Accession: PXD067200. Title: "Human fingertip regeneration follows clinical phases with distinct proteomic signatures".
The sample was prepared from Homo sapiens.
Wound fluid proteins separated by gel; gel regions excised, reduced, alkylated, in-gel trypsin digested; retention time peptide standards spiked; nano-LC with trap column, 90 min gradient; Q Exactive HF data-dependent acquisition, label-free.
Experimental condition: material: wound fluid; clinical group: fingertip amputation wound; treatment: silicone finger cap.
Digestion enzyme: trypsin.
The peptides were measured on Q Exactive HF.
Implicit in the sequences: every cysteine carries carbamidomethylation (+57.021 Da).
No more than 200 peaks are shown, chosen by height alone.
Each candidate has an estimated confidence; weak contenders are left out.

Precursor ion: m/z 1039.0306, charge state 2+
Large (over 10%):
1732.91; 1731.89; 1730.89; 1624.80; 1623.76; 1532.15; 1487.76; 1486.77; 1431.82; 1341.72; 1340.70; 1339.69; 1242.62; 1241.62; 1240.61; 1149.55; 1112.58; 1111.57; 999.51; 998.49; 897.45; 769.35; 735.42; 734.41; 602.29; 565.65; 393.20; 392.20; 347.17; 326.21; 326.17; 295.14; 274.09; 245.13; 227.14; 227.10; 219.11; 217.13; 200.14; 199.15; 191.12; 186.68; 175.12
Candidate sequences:
1. AFQPFFVELTM(diox)PYSVIR 90%
Chemical formula: C99H145N21O26S; Theoretical neutral mass: 2076.0390 Da; Precursor error: +3.7 ppm; Matched intensity: 72%; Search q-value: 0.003; Neutral mass: 2076.047 Da; Order taken from the database: A1-F2, P4-F5, P12-I16
Assigned peaks: 175.12 y1 | 191.12 a2 | 217.13 internal PF-CO | 219.11 b2 | 245.13 internal PF | 295.14 internal FF | 347.17 b3 | 392.20 internal PFF | 393.20 internal PFF 13C | 734.41 y6 | 735.42 y6 13C | 897.45 y7 | 998.49 y8 | 1111.57 y9 | 1112.58 y9 13C | 1240.61 y10 | 1241.62 y10 13C | 1242.62 y10 13C2 | 1339.69 y11 | 1340.70 y11 13C | 1486.77 y12 | 1487.76 y12 13C | 1730.89 y14 | 1731.89 y14 13C